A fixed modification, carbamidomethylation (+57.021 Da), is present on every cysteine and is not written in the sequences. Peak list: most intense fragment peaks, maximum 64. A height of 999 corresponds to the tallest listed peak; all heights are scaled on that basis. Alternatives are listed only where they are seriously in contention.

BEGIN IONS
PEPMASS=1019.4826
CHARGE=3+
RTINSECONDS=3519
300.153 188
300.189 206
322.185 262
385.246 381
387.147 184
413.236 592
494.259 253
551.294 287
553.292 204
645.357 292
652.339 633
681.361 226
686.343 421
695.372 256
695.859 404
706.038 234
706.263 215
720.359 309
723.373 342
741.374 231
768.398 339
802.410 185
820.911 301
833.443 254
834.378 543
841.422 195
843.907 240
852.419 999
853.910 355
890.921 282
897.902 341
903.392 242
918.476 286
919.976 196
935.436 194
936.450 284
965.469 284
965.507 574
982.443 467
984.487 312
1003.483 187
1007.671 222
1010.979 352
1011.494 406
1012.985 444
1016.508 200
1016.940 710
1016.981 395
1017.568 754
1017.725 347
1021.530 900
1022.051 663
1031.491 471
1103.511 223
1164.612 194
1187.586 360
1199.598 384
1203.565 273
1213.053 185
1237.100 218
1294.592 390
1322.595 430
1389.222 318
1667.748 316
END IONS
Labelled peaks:
322.185 y2 +FR
551.294 y4 +TQ
652.339 y5 +T
723.373 y6 +A
852.419 y7 +E
965.507 y8 +L
1164.612 y10 +AQ
695.372 y12++ +PQ
853.910 y15++ +SDD
935.436 y16++ +Y
1322.595 y23++
300.153 b3 +LEG
413.236 b4 +I
1031.491 b9
1187.586 b11 +GV
1667.748 b15
686.343 y12-H2O++
385.246 a4
First choice: LEGIPM(+15.99)M(+15.99)VQGVYSDDPQAQLEATTQFR (confidence 99%)
Modified residues: oxidation on M6 and oxidation on M7; Calculated mass: 3055.4267 Da; Precursor error: -0.2 ppm; Share of listed intensity explained: 32%; Bonds covered: 13 of 26; Neutral mass: 3055.426 Da

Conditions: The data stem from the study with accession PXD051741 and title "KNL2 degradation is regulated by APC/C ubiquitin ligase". The sample was obtained from Arabidopsis thaliana. Recorded for this sample: extract: IgG bead affinity purification, in-gel tryptic digest. Digestion was done with trypsin. The instrument used was maXis.